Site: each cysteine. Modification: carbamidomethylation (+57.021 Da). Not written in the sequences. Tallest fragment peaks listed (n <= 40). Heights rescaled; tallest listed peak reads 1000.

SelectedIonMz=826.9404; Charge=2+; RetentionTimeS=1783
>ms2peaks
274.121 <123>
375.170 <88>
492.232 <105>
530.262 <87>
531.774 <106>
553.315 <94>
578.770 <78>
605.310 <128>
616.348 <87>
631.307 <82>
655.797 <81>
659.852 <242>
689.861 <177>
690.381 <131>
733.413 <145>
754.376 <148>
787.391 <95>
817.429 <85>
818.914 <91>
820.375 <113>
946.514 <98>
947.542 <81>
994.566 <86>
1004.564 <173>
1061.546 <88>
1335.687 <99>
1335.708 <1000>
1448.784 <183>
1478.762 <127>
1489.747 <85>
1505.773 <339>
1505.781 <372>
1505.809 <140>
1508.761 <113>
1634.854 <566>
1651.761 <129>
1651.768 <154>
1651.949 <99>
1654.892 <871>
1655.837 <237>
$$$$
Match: FGLPDEKIHNNIQK, probability 0.99
Calculated mass: 1651.8682 Da
Precursor mass error: -1.2 ppm
Intensity explained: 31%
Source protein: Beta-ketoacyl-[acyl-carrier-protein] synthase III (fabH, A0A3M7L9Y4)
Precursor neutral mass: 1651.866 Da
Residues the ladder does not order: P4-D5, I8-H9, N10-I12, Q13-K14
Marked peaks: 530.262: b5, 553.315: y9-H2O²⁺, 616.348: y5, 659.852: y11-NH3²⁺, 689.861: b12²⁺, 787.391: b7, 994.566: y8, 1335.708: y11, 1448.784: y12, 1489.747: b13-NH3, 1505.809: y13
Probable second peptide in the scan: CLTQTTTIKITDEK, 2+, precursor 826.44. Ions: 274.121: b2, 375.170: b3, 492.232: y4, 733.413: y6, 947.542: y8

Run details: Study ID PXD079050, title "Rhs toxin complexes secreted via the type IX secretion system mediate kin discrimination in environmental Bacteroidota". The specimen is from Chryseobacterium nematophagum. Sample details: material: culture supernatant (secreted proteins); genotype: wild type; time: overnight culture; extract: TCA precipitation. Digested with trypsin. Measured on timsTOF HT.